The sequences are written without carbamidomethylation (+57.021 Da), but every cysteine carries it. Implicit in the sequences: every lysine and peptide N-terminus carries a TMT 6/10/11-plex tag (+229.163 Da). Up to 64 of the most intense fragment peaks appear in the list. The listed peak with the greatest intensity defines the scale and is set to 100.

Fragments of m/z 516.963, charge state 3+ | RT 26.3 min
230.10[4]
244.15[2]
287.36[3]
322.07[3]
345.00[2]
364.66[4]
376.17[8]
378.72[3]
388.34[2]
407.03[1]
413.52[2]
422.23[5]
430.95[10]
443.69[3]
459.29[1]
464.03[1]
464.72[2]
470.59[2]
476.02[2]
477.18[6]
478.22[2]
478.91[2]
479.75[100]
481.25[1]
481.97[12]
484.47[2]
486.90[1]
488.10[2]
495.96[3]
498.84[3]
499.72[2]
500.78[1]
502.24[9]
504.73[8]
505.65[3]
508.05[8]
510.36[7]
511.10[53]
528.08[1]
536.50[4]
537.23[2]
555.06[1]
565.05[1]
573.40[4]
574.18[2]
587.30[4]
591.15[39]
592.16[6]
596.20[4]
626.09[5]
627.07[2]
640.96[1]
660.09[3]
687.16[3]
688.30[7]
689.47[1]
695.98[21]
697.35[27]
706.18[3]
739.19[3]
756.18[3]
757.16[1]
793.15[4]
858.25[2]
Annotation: y1 +K at 376.17, y2 +T at 477.18, y3 +N at 591.15, y4 +D at 706.18, y5 +S at 793.15, b5 at 756.18, b5++ at 378.72, b6++ +S at 422.23, b7++ +D at 479.75, b9++ +NT at 587.30, y4-H2O at 688.30, precursor-H2O+++ at 511.10, y2 isotope at 478.22, y3 isotope at 592.16, y4-H2O isotope at 689.47, b5 isotope at 757.16
Sequences that fit:
1. REGAISDNTK, high
Calculated mass: 1547.8673 Da
Protein: Mitogen-activated protein kinase 7 (Mapk7, Q9WVS8)
Location: 467-476
Order taken from the database: R1-I5

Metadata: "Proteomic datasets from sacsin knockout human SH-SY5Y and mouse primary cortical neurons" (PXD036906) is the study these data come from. organism=Mus musculus. Proteins were cut into peptides with trypsin. The experiment used CID for fragmentation. MS2 resolution: low (0.5 m/z tolerance).